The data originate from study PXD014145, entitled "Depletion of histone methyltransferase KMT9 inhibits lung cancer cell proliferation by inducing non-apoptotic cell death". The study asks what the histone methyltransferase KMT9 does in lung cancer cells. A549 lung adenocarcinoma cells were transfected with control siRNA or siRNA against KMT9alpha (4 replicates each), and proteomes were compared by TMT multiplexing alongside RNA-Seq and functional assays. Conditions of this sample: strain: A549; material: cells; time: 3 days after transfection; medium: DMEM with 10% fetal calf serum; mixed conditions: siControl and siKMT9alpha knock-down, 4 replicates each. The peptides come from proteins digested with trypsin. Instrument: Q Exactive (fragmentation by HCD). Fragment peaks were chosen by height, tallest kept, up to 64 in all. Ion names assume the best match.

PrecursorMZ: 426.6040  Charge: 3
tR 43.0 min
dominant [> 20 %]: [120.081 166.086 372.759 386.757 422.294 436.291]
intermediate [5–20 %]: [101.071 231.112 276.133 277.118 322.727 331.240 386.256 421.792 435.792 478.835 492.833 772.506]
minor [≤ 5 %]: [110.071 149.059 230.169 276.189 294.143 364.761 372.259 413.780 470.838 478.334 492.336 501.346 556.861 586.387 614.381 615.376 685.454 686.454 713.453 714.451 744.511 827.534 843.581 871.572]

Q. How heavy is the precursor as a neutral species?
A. Multiplying (m/z − 1.00728) by 3 gives a neutral mass of 1276.790 Da.

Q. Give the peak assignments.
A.
- 101.071: imm(Q)
- 120.081: imm(F)
- 166.086: y1+
- 230.169: tag ion
- 276.133: y2-H2O+
- 277.118: y2-NH3+
- 294.143: y2+
- 322.727: b2++
- 386.757: b3++
- 436.291: b4++
- 492.833: b5++
- 556.861: b6++
- 744.511: a3+
- 772.506: b3+
- 843.581: a4+
- 871.572: b4+

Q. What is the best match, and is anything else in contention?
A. (+229.16)-K(+229.16)GQVIQF (confident, 99%)

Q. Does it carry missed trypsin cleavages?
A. 1 left uncut: after K1.

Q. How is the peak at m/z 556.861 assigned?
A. m/z 556.861 is due to b6++, that is, the first 6 residues (KGQVIQ), charge 2+.

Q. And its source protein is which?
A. Large ribosomal subunit protein eL42 (RPL36A, P83881), residues 100 to 106; the same sequence is also encoded elsewhere (other genes: 1).